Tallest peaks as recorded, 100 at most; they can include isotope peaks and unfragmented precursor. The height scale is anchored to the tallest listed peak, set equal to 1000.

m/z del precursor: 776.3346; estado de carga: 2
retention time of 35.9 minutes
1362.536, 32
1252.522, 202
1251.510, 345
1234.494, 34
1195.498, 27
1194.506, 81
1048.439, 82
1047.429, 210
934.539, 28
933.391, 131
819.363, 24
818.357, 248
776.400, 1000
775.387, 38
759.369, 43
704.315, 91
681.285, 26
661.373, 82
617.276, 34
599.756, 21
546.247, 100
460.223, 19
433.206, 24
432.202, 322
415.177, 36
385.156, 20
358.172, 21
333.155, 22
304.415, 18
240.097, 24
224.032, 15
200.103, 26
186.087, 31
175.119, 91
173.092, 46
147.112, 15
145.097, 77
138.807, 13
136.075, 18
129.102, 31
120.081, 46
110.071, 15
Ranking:
- TAQGFNDNSANPC(+57.02)R (confidence 0.99)
PTMs: carbamidomethylation on C13; Chemical formula: C61H94N22O24S; Monoisotopic mass: 1550.6532 Da; Neutral mass: 1550.655 Da
Ion assignments:
| m/z | ion |
|---|---|
| 120.081 | imm(F) |
| 145.097 | a2 |
| 173.092 | b2 |
| 175.119 | y1 |
| 186.087 | internal QG |
| 200.103 | internal AQ |
| 333.155 | internal QGF |
| 358.172 | b4 |
| 415.177 | y3-NH3 |
| 432.202 | y3 |
| 433.206 | y3 isotope |
| 546.247 | y4 |
| 617.276 | y5 |
| 681.285 | y12-H2O++ |
| 704.315 | y6 |
| 818.357 | y7 |
| 819.363 | y7 isotope |
| 933.391 | y8 |
| 1047.429 | y9 |
| 1048.439 | y9 isotope |
| 1194.506 | y10 |
| 1234.494 | y11-NH3 |
| 1251.510 | y11 |
| 1252.522 | y11 isotope |
| 1362.536 | y12-NH3 |

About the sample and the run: Biological source: Mytilus edulis. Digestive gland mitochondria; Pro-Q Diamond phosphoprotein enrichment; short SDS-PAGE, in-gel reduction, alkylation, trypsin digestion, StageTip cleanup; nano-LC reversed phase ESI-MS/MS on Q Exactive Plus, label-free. Sample conditions: material: digestive gland mitochondria; extract: phosphoprotein enrichment; treatment: hypoxia-reoxygenation (10 min anoxia, 15 min reoxygenation). The digestion used trypsin.